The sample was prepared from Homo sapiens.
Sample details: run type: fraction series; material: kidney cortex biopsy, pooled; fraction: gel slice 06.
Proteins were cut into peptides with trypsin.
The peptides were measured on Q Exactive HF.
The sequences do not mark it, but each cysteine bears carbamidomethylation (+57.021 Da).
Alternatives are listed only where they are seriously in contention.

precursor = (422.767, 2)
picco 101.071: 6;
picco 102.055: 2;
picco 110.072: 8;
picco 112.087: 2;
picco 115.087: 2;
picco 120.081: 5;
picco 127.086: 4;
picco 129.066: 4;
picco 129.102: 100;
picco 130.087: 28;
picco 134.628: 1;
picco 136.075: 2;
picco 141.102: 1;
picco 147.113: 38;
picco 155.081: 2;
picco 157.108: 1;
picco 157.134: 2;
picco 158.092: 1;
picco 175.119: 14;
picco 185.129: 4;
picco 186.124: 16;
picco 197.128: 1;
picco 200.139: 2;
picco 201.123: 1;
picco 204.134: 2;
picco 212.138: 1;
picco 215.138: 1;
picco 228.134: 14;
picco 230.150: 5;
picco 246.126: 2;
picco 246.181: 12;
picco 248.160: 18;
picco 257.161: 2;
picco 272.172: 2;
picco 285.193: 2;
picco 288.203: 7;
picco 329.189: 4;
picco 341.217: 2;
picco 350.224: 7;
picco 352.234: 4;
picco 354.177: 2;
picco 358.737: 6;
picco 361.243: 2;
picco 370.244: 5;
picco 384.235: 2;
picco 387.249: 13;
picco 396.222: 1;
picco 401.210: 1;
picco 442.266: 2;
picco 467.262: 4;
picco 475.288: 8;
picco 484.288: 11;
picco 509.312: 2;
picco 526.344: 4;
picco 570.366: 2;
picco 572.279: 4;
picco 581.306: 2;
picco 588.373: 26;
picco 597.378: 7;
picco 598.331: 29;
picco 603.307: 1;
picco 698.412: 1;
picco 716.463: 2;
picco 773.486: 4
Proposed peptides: {"AGKLNITK": "very strong, 99%"}
PTMs: none; Matched intensity: 71%; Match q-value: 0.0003; Source protein: Solute carrier family 12 member 1 (SLC12A1, Q13621); Residues: 864-871; Protein's organism: Homo sapiens; Measured neutral mass: 843.519 Da; Order taken from the database: none
Peak assignments: 101.071: a2, 129.066: b2, 129.102: y1-H2O, 130.087: y1-NH3, 147.113: y1, 186.124: int. GK, 197.128: int. IT-H2O, 200.139: int. LN-CO, 215.138: int. IT, 228.134: int. LN, 230.150: y2-H2O, 248.160: y2, 257.161: b3, 341.217: int. LNI, 350.224: y6-NH3++, 352.234: b4-H2O, 358.737: y6++, 361.243: y3, 370.244: b4, 387.249: y7++, 442.266: int. LNIT, 467.262: b5-NH3, 475.288: y4, 484.288: b5, 570.366: y5-H2O, 588.373: y5, 597.378: b6, 698.412: b7, 716.463: y6, 773.486: y7